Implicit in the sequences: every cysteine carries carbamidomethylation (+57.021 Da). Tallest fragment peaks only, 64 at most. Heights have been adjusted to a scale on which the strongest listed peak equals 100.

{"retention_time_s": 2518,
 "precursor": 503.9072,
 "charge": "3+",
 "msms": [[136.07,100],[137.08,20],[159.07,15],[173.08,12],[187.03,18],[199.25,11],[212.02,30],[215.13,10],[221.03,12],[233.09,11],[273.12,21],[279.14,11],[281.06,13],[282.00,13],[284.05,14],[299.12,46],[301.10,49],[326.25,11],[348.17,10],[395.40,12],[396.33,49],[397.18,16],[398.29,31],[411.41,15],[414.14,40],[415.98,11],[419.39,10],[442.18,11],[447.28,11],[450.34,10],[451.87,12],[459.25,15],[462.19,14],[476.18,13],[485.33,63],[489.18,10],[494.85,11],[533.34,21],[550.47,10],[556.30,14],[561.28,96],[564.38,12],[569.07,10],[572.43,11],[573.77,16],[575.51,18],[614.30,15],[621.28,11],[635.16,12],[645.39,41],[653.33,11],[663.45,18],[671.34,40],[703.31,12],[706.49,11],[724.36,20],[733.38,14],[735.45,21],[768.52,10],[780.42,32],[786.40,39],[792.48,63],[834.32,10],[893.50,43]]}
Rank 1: HYLFYDGESVSGK(+8), probability 0.99
Chemical formula: C63[13C]6H96N14[15N]2O22
Theoretical neutral mass: 1508.7027 Da
Error: -1.9 ppm
Explained intensity: 42%
Bond coverage: 10 of 12
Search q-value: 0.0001
From protein: Vacuolar protein sorting-associated protein 26A (VPS26A, O75436)
Location: 39-51
Measured neutral mass: 1508.700 Da
Assigned peaks: Y immonium = 136.07 | y2 = 212.02 | a2 = 273.12 | y3 = 299.12 | b2 = 301.10 | y4 = 398.29 | b3 = 414.14 | y5 = 485.33 | b4 = 561.28 | y6 = 614.30 | y7 = 671.34 | b5 = 724.36 | y8 = 786.40

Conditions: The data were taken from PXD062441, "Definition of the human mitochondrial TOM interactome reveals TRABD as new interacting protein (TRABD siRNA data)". organism=Homo sapiens. Sample conditions: strain: HEK293 Flp-In T-REx; material: whole cell lysate; medium: SILAC DMEM high glucose with 10% dialyzed FBS; time: 72 h after siRNA transfection; silac mix: TRABD siRNA versus non-targeting siRNA. Enzyme: trypsin. Precursors were fragmented using HCD; instrument: Orbitrap Ascend. Fragment masses are of low resolution, good to about 0.5 m/z.